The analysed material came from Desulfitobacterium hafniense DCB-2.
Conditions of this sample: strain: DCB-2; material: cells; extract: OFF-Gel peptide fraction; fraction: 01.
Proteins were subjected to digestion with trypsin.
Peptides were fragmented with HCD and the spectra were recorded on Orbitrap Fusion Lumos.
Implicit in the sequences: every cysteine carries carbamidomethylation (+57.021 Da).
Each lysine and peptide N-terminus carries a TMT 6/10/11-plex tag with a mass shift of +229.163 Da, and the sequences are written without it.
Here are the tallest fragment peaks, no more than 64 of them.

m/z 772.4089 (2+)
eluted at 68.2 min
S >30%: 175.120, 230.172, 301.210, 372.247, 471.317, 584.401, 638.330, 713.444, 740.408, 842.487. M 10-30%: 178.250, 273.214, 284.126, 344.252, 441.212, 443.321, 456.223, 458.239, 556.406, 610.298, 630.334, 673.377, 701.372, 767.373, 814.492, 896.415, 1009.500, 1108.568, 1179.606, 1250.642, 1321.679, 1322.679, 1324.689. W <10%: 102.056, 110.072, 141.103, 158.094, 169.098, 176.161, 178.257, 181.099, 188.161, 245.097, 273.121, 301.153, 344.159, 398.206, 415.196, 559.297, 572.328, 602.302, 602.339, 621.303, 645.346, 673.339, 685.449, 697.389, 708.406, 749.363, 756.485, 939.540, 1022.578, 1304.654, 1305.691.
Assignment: AAVIEEPM(ox)PADR (99%)
Modifications: oxidation on M8
Chemical formula: C63[13C]4H111N16[15N]O22S
Calculated monoisotopic mass: 1542.7915 Da
Precursor mass error: +7.6 ppm
Share of listed intensity explained: 71%
Cleavages seen: 9 of 11
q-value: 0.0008
Protein: Uncharacterized protein (Dhaf_0589, B8FV09)
Residues: 315-326
Stretches of unproven order: P9-D11
Peak labels: 175.120: y1 | 458.239: y4 | 301.210: b1 | 372.247: b2 | 471.317: b3 | 584.401: b4 | 713.444: b5 | 842.487: b6 | 939.540: b7 | 158.094: y1-NH3 | 273.121: y2-NH3 | 344.159: y3-NH3 | 441.212: y4-NH3 | 638.330: y6-CH4SO | 767.373: y7-CH4SO | 896.415: y8-CH4SO | 1009.500: y9-CH4SO | 1108.568: y10-CH4SO | 1179.606: y11-CH4SO | 1022.578: b8-CH4SO | 1305.691: b11-CH4SO | 273.214: a1 | 344.252: a2 | 443.321: a3 | 556.406: a4 | 685.449: a5 | 814.492: a6 | 740.408: parent-CH4SO(2+) | 284.126: int(PAD) | 102.056: imm(E) | 230.172: tag ion